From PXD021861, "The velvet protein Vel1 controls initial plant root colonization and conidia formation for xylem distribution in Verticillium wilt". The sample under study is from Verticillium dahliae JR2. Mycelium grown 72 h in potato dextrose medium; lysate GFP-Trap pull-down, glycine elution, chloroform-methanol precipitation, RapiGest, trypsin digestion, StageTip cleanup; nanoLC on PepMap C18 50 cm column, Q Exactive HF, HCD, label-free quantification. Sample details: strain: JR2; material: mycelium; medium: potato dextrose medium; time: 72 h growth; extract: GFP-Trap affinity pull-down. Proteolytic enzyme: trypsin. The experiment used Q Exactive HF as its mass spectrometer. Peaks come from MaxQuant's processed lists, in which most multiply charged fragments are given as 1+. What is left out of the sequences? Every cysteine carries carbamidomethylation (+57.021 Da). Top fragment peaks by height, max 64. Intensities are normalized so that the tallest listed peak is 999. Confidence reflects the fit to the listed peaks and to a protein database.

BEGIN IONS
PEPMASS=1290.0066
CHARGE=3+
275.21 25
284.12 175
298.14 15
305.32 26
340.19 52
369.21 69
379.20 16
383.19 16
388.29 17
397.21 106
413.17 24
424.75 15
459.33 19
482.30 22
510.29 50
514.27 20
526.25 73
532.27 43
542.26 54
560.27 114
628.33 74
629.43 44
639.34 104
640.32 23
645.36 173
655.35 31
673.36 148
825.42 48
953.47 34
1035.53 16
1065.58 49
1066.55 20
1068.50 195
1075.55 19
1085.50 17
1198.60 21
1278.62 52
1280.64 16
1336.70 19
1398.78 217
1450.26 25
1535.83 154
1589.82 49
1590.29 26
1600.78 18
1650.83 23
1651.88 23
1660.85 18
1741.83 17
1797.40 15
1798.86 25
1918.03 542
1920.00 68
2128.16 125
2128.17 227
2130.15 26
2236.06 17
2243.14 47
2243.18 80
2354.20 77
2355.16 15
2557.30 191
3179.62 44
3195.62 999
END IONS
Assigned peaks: y_2 275.21; int GPE 284.12; int PEI 340.19; int PAVD 383.19; y_3 388.29; int LGPE 397.21; int PAED 413.17; y_4 459.33; int PAEDL 526.25; a_5 532.27; b_5-H2O 542.26; b_5 560.27; y_6 629.43; int PAEDLL 639.34; a_6 645.36; b_6-H2O 655.35; b_6 673.36; y_10 1075.55; b_10 1085.50; b_11 1198.60; y_13 1398.78; y_14 1535.83; y_29-NH3++ 1589.82; b_30-H2O++ 1660.85; b_33++ 1797.40; y_18 1918.03; y_20 2128.17; y_21 2243.18; y_22-NH3 2354.20; y_23 2557.30; y_29 3195.62
Matches:
1. YLGPEIPAEDLLWQDPIPAVDHPLIDESDVAALKK, highly likely
Mods: none
Mass error: -0.1 ppm
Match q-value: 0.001
Protein match: Catalase-peroxidase (katG, A0A2J8CR15)
Position in protein: 437-471
Organism: Verticillium dahliae
Order taken from the database: Y1-E5, P7-D10, W13-Q14, P16-I17, P18-D21, P23-I25, D26-D29, V30-A31